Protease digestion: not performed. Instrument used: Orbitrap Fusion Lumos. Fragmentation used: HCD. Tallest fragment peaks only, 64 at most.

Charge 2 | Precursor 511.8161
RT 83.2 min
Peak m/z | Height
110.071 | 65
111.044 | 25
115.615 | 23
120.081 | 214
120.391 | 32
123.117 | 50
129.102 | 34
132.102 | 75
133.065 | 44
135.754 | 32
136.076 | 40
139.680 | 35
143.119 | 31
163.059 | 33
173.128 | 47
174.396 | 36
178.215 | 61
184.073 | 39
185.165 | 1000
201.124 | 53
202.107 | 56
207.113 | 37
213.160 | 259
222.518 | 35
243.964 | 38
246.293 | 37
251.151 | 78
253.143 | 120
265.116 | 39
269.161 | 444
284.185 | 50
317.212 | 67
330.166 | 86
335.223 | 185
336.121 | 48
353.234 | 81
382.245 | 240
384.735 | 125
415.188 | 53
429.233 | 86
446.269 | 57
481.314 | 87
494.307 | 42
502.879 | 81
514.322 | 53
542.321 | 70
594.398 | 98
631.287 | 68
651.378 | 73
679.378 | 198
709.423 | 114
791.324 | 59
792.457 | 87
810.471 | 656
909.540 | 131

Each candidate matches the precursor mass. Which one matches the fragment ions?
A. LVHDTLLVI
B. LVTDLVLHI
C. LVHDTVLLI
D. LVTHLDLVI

Answer: B, LVTDLVLHI. The b and y ion matches total 7 for A, 12 for B, 5 for C and 8 for D.

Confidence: 0.99
Ion assignments:
- a2, 185.165
- y7, 810.471
- y2, 269.161
- b2, 213.160
- y3, 382.245
- y8, 909.540
- y6, 709.423
- y5, 594.398
- y7-18, 792.457
- y4, 481.314
- TDL internal, 330.166
- b4, 429.233
- y2-18, 251.151
- y1, 132.102
- b5, 542.321
- immonium H, 110.071
- b8^2, 446.269
- a5, 514.322
- VT internal, 201.124
- VT-28 internal, 173.128